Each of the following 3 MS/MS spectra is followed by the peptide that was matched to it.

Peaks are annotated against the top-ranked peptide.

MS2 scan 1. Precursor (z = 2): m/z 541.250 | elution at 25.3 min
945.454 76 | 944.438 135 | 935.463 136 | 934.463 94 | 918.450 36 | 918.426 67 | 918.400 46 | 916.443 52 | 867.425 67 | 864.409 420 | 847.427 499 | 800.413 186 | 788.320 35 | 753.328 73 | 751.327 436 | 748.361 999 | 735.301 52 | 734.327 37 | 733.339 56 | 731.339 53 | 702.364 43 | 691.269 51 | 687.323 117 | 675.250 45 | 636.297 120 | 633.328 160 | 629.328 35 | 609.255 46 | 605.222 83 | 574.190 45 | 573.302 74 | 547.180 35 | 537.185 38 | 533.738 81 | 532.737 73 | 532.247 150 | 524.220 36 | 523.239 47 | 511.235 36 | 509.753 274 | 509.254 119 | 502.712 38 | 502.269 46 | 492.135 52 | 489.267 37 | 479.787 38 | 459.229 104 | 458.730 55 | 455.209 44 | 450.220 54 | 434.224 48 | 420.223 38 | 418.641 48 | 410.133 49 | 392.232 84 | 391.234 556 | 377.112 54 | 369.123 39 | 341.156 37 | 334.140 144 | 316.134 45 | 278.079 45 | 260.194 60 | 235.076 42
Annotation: y_3 +PFK at 391.234; y_5 +NQ at 633.328; y_6 +N[Deamidated] at 748.361; y_7 +V at 847.427; y_8 +S at 934.463; b_2 +M[Oxidation]S at 235.076; b_3 +V at 334.140; b_6 +N[Deamidated]NQ at 691.269; b_7 +P at 788.320; y_4-NH3 at 502.269; y_6-NH3 at 731.339; y_8-H2O at 916.443; y_8-H2O^2 at 458.730; y_8-NH3^2 at 459.229; b_3-H2O at 316.134; precursor-CH4SO^2 at 509.254; precursor-H2O^2 at 532.247; precursor-NH3^2 at 532.737
Proposed sequence: M[Oxidation]SVN[Deamidated]NQPFK
Assignment confidence: 95%
Elemental formula: C46H72N12O16S
Calculated monoisotopic mass: 1080.4910 Da
Residues the ladder does not order: N5-Q6, F8-K9

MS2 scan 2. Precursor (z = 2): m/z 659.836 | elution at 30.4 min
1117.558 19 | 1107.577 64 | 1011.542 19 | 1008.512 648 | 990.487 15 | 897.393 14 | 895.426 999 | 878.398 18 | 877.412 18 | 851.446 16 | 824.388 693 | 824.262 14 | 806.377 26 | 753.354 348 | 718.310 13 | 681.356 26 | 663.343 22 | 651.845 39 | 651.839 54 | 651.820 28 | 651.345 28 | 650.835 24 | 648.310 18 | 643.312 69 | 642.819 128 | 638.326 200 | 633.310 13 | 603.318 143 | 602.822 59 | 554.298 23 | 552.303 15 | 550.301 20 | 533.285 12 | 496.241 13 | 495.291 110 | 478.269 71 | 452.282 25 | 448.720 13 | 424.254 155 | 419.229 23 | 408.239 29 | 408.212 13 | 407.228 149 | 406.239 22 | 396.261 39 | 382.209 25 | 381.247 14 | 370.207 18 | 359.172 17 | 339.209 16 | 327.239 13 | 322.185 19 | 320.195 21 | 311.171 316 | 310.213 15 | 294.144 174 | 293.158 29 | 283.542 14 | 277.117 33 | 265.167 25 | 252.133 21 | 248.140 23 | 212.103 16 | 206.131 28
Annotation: y_2 +FR at 322.185; y_5 +STQ at 638.326; y_6 +N[Deamidated] at 753.354; y_7 +A at 824.388; y_8 +A at 895.426; y_9 +L at 1008.512; y_10 +V at 1107.577; y_10^2 at 554.298; y_11^2 +P at 602.822; b_2 +NP at 212.103; b_3 +V at 311.171; b_4 +L at 424.254; b_5 +A at 495.291; b_7 +AN[Deamidated] at 681.356; y_4-H2O at 533.285; y_7-H2O at 806.377; y_8-H2O at 877.412; y_8-NH3 at 878.398; y_9-NH3^2 at 496.241; b_3-H2O at 293.158; b_3-NH3 at 294.144; b_4-H2O at 406.239; b_4-NH3 at 407.228; b_5-NH3 at 478.269; b_7-H2O at 663.343; a_4 at 396.261; precursor-H2O^2 at 650.835; int. PVL at 310.213; int. PVLA at 381.247
Proposed sequence: NPVLAAN[Deamidated]STQFR
Assignment confidence: 99%
Elemental formula: C57H91N17O19
Calculated monoisotopic mass: 1317.6677 Da
Residues the ladder does not order: S8-Q10, F11-R12

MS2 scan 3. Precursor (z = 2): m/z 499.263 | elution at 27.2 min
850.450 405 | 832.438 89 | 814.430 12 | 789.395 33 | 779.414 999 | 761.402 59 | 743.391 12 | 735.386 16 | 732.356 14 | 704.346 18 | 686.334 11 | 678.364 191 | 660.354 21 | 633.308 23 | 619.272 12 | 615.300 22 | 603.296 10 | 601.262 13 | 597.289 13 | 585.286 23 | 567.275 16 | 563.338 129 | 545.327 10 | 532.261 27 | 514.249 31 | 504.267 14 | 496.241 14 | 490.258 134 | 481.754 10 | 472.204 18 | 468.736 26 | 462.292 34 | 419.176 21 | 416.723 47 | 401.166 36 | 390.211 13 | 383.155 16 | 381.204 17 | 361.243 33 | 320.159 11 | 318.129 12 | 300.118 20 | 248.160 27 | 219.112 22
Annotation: y_2 +TK at 248.160; y_3 +L at 361.243; y_4 +T at 462.292; y_5 +T at 563.338; y_6 +N[Deamidated] at 678.364; y_7 +T at 779.414; y_7^2 at 390.211; y_8 +A at 850.450; b_2 +FA at 219.112; b_3 +T at 320.159; y_5-H2O at 545.327; y_6-H2O at 660.354; y_7-H2O at 761.402; y_7-H2O^2 at 381.204; y_8-H2O at 832.438; y_8-H2O^2 at 416.723; b_6-H2O at 619.272; b_7-H2O at 732.356; precursor-H2O^2 at 490.258; int. TN[Deamidated]T-H2O at 300.118; int. TN[Deamidated]T at 318.129; int. TN[Deamidated]TT at 419.176
Proposed sequence: FATN[Deamidated]TTLTK
Assignment confidence: 99%
Elemental formula: C44H72N10O16
Calculated monoisotopic mass: 996.5128 Da
Residues the ladder does not order: T8-K9

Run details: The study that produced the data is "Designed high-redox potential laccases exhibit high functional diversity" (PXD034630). Organism: Saccharomyces cerevisiae. Experimental condition: material: gel band of secreted recombinant laccase; genotype: expressing PROSS-designed Trametes hirsuta laccase Th3; treatment: N-deglycosylation. Digested with trypsin. Instrument: maXis.